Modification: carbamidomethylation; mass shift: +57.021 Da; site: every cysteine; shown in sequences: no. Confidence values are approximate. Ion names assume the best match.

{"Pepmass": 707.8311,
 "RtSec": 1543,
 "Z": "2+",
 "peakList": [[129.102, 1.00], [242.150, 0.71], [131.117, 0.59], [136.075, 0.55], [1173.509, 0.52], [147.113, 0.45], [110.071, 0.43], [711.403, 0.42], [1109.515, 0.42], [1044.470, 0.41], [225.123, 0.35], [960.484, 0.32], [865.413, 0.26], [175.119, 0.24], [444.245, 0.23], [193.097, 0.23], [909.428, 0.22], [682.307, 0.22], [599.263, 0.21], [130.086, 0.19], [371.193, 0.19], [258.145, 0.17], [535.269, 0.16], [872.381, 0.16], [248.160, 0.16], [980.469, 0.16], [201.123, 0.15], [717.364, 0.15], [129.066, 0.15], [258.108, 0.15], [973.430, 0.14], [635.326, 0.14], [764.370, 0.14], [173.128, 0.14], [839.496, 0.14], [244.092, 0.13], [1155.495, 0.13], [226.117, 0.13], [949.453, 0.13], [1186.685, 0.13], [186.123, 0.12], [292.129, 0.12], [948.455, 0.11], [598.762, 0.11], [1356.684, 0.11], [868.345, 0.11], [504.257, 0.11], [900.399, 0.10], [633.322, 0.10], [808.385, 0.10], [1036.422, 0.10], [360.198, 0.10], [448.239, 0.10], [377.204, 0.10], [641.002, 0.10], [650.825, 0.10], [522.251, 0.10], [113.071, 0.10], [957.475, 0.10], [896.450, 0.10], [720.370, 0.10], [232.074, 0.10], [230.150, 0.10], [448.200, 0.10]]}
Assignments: 147.113 -> y1+ +K, 248.160 -> y2+ +T, 377.204 -> y3+ +E, 448.239 -> y4+ +A, 535.269 -> y5+ +S, 682.307 -> y6+ +M[Oxidation], 872.381 -> y7+ +W[Trp->Kynurenin], 973.430 -> y8+ +T, 1044.470 -> y9+ +A, 1173.509 -> y10+ +E, 242.150 -> b2+ +IQ, 371.193 -> b3+ +E, 129.102 -> y1-H2O+, 130.086 -> y1-NH3+, 230.150 -> y2-H2O+, 808.385 -> y7-CH4SO+, 909.428 -> y8-CH4SO+, 980.469 -> y9-CH4SO+, 1109.515 -> y10-CH4SO+, 1155.495 -> y10-H2O+, 225.123 -> b2-NH3+
Candidates, best first: {"IQEATW[Trp->Kynurenin]M[Oxidation]SAETK": "90%"}
Chemical formula: C59H95N15O23S; Mass error: +2.2 ppm; Share of listed intensity explained: 45%; Cleavages seen: 10 of 11; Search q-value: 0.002; Residues whose order the peaks leave open: I1-Q2

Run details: The sample comes from Prevotella intermedia ATCC 25611 = DSM 20706. The sample: strain: ATCC 25611; medium: brain-heart infusion and tryptic soy broth with hemin, vitamin K and cysteine; time: 24 h growth. The enzyme used for digestion was trypsin. What were the spectra measured on? Orbitrap Fusion Lumos.